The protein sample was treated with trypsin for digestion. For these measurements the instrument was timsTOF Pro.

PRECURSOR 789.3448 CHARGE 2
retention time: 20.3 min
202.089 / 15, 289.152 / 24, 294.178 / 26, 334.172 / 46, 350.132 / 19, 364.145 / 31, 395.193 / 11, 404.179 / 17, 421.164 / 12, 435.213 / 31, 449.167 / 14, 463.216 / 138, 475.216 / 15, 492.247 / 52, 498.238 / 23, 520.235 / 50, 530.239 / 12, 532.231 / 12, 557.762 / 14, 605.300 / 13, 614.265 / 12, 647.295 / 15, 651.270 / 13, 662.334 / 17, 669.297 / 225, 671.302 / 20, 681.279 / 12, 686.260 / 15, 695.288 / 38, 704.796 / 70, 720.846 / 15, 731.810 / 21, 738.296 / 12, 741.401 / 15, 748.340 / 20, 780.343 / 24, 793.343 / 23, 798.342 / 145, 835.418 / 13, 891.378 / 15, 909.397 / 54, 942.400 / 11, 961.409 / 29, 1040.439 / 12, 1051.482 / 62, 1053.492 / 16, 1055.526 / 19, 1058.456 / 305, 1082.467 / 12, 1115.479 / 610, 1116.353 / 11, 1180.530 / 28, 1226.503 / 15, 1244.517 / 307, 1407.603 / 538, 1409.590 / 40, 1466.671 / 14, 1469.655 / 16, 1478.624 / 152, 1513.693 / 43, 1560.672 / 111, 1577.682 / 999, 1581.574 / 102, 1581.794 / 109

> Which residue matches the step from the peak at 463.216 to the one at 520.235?
A residue mass of 57.021, that of glycine (G), matches the observed gap of 57.019.

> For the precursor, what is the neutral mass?
The neutral mass is 1576.675 Da, from (m/z − 1.00728) × 2.

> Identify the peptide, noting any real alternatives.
{"VAYEGPYEGNGM[Oxidation]FK": "secure"}

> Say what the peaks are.
1577.682 (precursor), 1115.479 (y10), 1407.603 (y12), 1244.517 (y11), 1058.456 (y9), 669.297 (y6), 1478.624 (y13), 798.342 (y7), 463.216 (b4), 1051.482 (y10-CH4SO), 909.397 (b8), 520.235 (b5), 334.172 (b3), 695.288 (y12-H2O^2+), 961.409 (y8), 294.178 (y2), 780.343 (b7), 498.238 (y4), 350.132 (internal YEG), 1226.503 (y11-H2O), 891.378 (b8-H2O), 605.300 (y6-CH4SO), 614.265 (y11-NH3^2+), 1040.439 (y9-H2O)

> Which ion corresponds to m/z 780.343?
Identity of m/z 780.343: b7 - the first 7 residues (VAYEGPY), charge 1+.